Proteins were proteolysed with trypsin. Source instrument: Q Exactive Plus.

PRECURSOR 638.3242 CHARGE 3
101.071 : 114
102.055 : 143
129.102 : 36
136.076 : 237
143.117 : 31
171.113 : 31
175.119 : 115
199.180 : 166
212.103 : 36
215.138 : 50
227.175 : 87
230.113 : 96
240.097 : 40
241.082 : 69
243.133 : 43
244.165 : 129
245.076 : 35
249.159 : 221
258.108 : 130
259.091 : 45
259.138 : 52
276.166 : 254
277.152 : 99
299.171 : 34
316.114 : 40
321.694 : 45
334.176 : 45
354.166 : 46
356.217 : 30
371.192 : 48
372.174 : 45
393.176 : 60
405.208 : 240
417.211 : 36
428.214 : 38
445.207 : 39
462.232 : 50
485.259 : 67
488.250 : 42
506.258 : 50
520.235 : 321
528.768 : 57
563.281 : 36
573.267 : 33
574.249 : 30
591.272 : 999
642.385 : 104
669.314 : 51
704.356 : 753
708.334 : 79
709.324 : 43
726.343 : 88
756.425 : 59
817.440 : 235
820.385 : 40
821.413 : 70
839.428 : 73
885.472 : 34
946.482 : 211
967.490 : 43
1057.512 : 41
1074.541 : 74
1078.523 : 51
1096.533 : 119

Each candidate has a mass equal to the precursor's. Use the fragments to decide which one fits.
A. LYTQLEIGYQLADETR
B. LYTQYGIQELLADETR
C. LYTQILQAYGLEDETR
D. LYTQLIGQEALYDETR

B: LYTQYGIQELLADETR. Matched b and y ion counts: 8 for A, 15 for B, 8 for C and 8 for D.

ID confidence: 0.99
Peak labels: 591.272 [y5]; 704.356 [y6]; 520.235 [y4]; 276.166 [y2]; 405.208 [y3]; 136.076 [immonium Y]; 817.440 [y7]; 249.159 [a2]; 946.482 [y8]; 199.180 [int(LL-CO)]; 102.055 [immonium E]; 258.108 [int(QE)]; 1096.533 [b9]; 175.119 [y1]; 101.071 [immonium Q]; 277.152 [b2]; 230.113 [int(TQ)]; 726.343 [b6]; 227.175 [int(LL)]; 708.334 [b6-H2O]; 1074.541 [y9]; 839.428 [b7]; 821.413 [b7-H2O]; 393.176 [int(YTQ)]; 528.768 [y9-H2O++]; 259.138 [y2-NH3]; 1078.523 [b9-H2O]; 506.258 [b4]; 215.138 [int(EL-CO)]; 462.232 [int(QYGI)]; 371.192 [int(IQE)]; 334.176 [int(YGI)]; 243.133 [int(EL)]; 967.490 [b8]; 709.324 [b6-NH3]; 488.250 [b4-H2O]; 1057.512 [y9-NH3]; 316.114 [int(ADE)]; 240.097 [int(QE-H2O)]; 428.214 [int(GIQE)]; 212.103 [int(TQ-H2O)]; 245.076 [int(DE)]; 299.171 [int(GIQ)]; 573.267 [y5-H2O]; 143.117 [int(GI-CO)]; 171.113 [int(GI)]; 574.249 [y5-NH3]; 356.217 [int(ELL)]